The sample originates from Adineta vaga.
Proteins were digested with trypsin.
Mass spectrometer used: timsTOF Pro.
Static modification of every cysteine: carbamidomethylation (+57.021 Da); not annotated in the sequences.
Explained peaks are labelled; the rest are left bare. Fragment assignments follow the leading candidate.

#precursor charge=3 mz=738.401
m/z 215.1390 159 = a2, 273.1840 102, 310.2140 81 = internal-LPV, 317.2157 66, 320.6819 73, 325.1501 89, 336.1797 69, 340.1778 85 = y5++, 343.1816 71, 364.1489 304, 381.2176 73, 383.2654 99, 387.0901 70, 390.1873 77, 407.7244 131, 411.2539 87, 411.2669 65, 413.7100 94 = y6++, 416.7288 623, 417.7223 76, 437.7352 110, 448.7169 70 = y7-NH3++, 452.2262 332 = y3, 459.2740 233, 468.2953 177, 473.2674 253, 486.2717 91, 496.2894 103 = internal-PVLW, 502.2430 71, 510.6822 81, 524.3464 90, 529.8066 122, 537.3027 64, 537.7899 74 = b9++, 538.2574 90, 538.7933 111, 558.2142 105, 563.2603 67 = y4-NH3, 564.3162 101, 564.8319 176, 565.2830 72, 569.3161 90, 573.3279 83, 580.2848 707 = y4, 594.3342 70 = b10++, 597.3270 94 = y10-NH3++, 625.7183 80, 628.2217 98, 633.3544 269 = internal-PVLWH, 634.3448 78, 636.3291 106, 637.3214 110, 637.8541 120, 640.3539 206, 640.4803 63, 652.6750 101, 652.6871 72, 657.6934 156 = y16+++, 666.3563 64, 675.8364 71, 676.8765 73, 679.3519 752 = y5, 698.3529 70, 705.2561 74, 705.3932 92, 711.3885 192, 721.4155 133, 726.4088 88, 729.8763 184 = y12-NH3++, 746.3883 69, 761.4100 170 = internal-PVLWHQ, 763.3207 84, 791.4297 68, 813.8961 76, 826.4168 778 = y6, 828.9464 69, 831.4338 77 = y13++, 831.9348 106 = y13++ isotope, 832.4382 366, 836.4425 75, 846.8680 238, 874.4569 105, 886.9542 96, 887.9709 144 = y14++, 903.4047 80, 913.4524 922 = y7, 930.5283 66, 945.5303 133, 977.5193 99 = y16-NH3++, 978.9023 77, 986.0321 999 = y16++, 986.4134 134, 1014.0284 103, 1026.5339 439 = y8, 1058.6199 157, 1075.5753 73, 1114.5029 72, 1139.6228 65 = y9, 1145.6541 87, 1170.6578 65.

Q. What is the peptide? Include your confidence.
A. ELPVLWHQALLSFVQNYR (prob. 99%)